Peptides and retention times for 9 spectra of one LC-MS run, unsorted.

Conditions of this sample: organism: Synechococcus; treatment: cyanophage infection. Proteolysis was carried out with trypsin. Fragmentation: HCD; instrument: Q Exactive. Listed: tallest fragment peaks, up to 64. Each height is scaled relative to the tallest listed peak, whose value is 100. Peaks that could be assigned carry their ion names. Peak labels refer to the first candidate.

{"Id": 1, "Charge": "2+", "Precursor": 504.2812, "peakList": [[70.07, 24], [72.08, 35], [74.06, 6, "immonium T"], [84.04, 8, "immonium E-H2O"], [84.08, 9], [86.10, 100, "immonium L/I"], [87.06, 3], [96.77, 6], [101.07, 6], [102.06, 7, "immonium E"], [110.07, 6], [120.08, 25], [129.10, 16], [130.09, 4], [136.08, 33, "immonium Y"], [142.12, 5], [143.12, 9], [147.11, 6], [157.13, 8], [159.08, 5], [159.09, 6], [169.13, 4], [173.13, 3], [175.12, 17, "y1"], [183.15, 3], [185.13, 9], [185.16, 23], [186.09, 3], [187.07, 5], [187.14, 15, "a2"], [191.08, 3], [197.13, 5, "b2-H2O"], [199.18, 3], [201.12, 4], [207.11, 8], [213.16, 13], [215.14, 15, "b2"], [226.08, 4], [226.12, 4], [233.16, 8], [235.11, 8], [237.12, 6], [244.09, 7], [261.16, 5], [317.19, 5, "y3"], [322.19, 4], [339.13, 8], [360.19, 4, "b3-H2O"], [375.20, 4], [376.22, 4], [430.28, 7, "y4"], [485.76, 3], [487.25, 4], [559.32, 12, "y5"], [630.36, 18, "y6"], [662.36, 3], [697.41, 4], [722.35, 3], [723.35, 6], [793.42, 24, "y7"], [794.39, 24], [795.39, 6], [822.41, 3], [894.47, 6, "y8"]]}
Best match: LTYAELAAR - confident, 99%
Elution time: 117.2 minutes

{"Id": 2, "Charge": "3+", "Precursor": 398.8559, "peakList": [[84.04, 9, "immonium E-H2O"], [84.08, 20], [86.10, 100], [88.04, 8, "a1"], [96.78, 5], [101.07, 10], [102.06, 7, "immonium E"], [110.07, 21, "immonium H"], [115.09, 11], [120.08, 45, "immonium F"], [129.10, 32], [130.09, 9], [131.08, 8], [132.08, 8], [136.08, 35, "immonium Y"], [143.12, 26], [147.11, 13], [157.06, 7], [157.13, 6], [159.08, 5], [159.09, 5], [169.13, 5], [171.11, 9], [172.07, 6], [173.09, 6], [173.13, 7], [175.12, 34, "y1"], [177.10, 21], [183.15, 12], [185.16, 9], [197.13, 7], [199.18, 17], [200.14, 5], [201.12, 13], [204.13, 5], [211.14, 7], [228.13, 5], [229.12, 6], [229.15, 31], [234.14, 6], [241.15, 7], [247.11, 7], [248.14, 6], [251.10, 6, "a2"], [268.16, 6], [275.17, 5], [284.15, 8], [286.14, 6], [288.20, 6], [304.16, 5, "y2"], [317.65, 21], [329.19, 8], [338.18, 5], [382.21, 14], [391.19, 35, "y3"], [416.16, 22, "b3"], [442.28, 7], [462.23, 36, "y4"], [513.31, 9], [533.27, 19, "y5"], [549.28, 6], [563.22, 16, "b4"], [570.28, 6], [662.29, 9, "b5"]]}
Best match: DYHFVAASER - confident, 99%
Elution time: 91.8 minutes

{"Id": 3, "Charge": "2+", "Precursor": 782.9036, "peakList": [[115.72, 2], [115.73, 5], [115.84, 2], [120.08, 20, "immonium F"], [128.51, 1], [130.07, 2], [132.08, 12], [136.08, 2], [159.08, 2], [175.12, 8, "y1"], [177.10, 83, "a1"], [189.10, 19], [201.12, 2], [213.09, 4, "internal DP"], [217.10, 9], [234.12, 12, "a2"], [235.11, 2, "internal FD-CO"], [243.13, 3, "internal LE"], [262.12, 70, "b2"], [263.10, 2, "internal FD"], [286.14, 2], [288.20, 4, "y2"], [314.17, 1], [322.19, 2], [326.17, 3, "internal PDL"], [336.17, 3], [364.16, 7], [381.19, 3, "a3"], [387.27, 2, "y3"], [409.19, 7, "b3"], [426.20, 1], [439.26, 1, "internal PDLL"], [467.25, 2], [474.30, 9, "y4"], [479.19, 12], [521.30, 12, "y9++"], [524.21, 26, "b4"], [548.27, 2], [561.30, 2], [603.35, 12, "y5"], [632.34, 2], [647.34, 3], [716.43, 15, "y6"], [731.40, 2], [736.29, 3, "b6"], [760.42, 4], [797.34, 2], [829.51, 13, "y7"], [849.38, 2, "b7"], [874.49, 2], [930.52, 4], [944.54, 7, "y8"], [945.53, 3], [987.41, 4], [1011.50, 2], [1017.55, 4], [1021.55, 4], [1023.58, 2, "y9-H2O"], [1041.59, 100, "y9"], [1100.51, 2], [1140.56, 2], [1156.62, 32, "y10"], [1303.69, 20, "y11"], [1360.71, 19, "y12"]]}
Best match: (cam)-FGFDPDLLESVLR - fairly confident, 90%
Elution time: 225.6 minutes

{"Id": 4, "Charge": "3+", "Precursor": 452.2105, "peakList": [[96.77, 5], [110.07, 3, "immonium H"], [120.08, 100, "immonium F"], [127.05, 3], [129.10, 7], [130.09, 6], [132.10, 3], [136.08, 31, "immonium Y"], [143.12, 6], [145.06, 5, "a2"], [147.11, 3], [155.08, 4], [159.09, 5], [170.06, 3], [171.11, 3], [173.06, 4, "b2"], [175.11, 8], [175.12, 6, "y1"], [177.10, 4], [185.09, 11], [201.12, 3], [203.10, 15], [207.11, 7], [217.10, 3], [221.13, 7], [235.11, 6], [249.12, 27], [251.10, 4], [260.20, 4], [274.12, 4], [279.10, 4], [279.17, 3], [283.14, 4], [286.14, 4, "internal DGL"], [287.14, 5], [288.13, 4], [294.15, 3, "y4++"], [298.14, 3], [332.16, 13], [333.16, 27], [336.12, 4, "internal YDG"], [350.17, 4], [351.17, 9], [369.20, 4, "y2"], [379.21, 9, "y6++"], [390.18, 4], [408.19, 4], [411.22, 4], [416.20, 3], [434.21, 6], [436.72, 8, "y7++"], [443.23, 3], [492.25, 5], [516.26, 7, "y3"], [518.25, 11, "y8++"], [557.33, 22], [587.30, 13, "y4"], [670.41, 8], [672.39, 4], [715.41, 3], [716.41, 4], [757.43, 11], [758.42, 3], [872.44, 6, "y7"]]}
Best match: DGFYDGLAFH(cam)R - fairly confident, 90%
Elution time: 148.3 minutes

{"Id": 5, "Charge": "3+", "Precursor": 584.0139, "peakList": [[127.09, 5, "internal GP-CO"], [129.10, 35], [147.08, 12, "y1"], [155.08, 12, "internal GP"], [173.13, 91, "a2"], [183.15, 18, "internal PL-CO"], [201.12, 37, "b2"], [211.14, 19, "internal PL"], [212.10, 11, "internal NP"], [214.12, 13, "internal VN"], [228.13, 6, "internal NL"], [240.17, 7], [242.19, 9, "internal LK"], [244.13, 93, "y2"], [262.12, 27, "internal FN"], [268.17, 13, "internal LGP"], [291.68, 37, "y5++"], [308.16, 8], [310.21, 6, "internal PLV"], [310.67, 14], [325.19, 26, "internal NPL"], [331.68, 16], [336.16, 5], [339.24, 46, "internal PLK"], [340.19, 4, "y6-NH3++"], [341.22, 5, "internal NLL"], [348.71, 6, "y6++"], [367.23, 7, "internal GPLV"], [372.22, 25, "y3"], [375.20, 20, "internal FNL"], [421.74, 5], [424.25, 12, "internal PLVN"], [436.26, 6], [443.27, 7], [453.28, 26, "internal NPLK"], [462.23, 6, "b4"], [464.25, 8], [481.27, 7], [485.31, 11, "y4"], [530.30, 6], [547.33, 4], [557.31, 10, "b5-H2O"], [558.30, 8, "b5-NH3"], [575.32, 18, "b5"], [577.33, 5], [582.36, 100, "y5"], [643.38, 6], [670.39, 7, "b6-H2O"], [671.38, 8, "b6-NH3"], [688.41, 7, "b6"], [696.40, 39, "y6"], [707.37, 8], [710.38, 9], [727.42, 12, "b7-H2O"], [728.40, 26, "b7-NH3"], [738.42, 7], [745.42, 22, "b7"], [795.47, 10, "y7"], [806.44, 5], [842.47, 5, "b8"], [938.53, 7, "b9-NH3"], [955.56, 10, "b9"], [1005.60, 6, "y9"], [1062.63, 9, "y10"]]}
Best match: TVFNLLGPLVNPLKPQ - confident, 99%
Elution time: 225.0 minutes

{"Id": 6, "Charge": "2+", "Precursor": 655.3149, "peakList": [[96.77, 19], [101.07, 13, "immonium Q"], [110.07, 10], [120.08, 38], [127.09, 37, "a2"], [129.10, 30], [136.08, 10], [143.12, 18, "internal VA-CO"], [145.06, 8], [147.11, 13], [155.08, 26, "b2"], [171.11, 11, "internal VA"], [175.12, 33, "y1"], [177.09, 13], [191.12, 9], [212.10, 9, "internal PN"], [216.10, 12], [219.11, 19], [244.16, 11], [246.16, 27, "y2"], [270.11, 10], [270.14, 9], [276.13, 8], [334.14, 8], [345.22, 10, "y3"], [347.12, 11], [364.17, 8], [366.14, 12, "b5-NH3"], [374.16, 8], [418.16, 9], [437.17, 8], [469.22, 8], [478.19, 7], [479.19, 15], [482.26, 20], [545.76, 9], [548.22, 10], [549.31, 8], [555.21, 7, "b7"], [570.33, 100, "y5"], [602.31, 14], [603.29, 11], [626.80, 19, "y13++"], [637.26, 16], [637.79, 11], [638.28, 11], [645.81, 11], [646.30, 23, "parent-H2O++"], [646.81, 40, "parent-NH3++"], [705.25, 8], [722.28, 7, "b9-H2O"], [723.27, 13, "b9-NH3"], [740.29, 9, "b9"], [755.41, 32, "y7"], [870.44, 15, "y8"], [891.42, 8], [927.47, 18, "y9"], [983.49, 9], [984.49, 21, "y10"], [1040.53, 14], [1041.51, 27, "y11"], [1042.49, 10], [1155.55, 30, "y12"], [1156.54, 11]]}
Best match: GPNGGGN(deam)GQPQVAR - confident, 99%
Elution time: 51.6 minutes

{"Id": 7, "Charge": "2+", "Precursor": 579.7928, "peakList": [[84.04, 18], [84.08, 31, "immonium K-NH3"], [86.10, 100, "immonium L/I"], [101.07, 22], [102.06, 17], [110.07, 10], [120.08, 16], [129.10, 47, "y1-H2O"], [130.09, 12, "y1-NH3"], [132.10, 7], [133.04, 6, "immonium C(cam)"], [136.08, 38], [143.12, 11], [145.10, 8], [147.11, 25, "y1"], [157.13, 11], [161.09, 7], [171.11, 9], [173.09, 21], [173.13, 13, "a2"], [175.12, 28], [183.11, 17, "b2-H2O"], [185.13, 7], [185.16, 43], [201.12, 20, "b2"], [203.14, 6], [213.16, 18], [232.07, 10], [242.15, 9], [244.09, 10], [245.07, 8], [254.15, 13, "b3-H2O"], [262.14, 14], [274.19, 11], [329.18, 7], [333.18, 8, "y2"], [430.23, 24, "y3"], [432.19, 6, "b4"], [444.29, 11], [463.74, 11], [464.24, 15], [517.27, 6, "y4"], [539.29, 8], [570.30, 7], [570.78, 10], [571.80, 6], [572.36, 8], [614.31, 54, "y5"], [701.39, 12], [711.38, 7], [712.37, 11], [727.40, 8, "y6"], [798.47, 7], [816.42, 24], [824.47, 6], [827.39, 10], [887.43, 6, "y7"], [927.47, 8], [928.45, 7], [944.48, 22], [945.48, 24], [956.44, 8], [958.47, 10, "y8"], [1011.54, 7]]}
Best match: VTAC(cam)IPSPE(cam)K - fairly confident, 90%
Elution time: 91.0 minutes

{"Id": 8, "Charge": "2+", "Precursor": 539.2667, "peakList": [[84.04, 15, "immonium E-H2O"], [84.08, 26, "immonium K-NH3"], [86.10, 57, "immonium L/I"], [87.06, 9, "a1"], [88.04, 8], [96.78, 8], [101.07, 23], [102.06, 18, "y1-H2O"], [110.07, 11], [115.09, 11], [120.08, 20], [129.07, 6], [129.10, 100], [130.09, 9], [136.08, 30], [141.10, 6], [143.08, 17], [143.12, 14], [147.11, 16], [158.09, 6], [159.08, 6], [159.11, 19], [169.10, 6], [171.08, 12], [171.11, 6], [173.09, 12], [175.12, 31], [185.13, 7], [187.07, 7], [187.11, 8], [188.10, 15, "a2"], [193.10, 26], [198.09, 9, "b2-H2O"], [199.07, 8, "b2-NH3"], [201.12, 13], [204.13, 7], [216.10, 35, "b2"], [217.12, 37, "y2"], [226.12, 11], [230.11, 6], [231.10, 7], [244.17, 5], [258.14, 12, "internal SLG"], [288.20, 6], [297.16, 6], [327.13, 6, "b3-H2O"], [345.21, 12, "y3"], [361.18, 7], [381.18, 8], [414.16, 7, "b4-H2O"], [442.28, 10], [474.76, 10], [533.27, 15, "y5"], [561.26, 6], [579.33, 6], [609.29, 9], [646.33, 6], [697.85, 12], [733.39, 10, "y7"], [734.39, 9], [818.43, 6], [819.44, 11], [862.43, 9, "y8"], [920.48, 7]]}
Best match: NTESLGMKPT - confident, 99%
Elution time: 72.5 minutes

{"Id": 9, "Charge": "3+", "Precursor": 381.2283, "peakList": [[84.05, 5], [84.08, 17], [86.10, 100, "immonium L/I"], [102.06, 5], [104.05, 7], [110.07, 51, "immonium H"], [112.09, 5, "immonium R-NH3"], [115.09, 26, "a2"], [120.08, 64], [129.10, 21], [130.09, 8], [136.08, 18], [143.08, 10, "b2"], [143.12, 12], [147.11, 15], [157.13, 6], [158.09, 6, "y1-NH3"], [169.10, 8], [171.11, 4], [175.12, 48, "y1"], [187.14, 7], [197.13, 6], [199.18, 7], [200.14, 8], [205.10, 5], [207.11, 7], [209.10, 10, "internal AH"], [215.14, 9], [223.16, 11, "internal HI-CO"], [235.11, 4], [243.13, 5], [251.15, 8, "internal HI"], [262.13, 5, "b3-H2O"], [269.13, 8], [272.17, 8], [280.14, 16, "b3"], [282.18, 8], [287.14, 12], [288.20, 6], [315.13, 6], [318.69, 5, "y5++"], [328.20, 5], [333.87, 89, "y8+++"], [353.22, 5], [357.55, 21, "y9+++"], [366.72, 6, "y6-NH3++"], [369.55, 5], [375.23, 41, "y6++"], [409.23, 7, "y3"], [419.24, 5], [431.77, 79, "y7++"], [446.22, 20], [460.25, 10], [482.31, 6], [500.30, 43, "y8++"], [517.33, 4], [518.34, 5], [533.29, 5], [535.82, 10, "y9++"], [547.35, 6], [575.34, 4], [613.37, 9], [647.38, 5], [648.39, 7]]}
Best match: AAHIIARPHR - confident, 99%
Elution time: 104.4 minutes